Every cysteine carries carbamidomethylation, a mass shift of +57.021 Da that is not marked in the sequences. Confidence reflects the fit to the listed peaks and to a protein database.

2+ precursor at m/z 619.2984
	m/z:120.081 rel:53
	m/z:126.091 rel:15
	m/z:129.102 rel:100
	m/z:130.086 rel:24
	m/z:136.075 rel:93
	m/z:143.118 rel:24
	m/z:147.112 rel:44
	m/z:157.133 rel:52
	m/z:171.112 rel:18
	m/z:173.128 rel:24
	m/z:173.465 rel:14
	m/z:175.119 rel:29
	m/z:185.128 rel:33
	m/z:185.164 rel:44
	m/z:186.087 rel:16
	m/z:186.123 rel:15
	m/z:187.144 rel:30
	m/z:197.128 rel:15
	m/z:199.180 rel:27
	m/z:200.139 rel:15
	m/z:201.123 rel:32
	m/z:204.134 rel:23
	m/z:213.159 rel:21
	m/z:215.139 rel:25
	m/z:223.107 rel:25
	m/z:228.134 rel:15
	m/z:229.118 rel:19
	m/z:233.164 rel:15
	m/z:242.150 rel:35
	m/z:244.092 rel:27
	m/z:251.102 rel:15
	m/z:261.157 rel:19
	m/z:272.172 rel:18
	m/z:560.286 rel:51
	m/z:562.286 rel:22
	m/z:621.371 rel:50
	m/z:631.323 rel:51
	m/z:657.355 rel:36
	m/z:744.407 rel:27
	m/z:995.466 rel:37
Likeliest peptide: YSNEIAPAMNK
Probability: 99%
Alternative assignments: none in contention
Modified residues: none
Chemical formula: C53H84N14O18S
Theoretical neutral mass: 1236.5809 Da
Precursor mass error: +1.1 ppm
Share of listed intensity explained: 36%
Cleavages seen: 6 of 10
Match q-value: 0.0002
Precursor neutral mass: 1236.582 Da
Residues whose order the peaks leave open: Y1-S2, N3-E4, P7-M9
Annotated peaks: 129.10 [y1-H2O] | 130.09 [y1-NH3] | 136.08 [Y immonium] | 147.11 [y1] | 223.11 [a2] | 251.10 [b2] | 261.16 [y2] | 560.29 [y5] | 631.32 [y6] | 744.41 [y7]

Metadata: enzyme=trypsin. Setup: Orbitrap Fusion, HCD.